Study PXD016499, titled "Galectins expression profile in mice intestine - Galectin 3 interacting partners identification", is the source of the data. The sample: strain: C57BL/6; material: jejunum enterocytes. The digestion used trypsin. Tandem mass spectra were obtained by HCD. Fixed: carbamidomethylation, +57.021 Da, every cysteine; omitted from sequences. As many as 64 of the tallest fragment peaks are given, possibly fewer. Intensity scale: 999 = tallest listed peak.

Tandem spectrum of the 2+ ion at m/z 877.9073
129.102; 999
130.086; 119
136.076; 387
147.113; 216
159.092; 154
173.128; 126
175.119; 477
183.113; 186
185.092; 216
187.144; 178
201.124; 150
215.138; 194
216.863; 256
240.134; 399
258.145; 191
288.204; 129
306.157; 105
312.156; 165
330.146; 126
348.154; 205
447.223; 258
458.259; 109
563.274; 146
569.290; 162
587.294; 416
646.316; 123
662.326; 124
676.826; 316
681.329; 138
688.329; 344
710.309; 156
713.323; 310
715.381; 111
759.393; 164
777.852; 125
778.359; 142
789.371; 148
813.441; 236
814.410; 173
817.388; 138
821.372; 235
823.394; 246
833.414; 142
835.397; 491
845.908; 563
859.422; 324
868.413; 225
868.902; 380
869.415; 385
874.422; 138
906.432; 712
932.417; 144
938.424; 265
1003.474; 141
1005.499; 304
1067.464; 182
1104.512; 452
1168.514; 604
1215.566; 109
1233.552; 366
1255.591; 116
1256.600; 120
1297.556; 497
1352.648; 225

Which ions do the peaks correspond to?
| m/z | ion |
|---|---|
| 1168.514 | y(9) |
| 845.908 | prec-CH4SO²⁺ |
| 1297.556 | y(10) |
| 175.119 | y(1) |
| 1104.512 | y(9)-CH4SO |
| 587.294 | b(5) |
| 868.902 | prec-H2O²⁺ |
| 1233.552 | y(10)-CH4SO |
| 713.323 | y(11)²⁺ |
| 938.424 | y(7) |
| 823.394 | y(6) |
| 821.372 | y(13)²⁺ |
| 183.113 | b(2)-H2O |
| 1067.464 | y(8) |
| 312.156 | b(3)-H2O |
| 759.393 | y(6)-CH4SO |
| 569.290 | b(5)-H2O |
| 710.309 | y(5) |
| 159.092 | immonium W |
| 201.124 | b(2) |
| 563.274 | y(4) |
| 932.417 | b(8) |
| 778.359 | y(12)²⁺+i |
| 681.329 | y(11)-CH4SO²⁺ |
| 817.388 | b(7) |
| 874.422 | y(7)-CH4SO |
| 173.128 | a(2) |
| 777.852 | y(12)²⁺ |
| 646.316 | y(5)-CH4SO |
| 458.259 | b(4) |
| 306.157 | y(2) |

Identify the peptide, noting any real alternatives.
  LSEKETEDLM(+15.99)AWMR (very strong, 99%)

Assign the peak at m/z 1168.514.
Identity of m/z 1168.514: y(9) - the last 9 residues (TEDLMAWMR), charge 1+.

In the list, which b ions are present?
b2, b4, b5, b7 and b8.

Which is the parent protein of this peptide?
Heat shock protein 75 kDa, mitochondrial (Trap1, Q9CQN1), residues 576 to 589.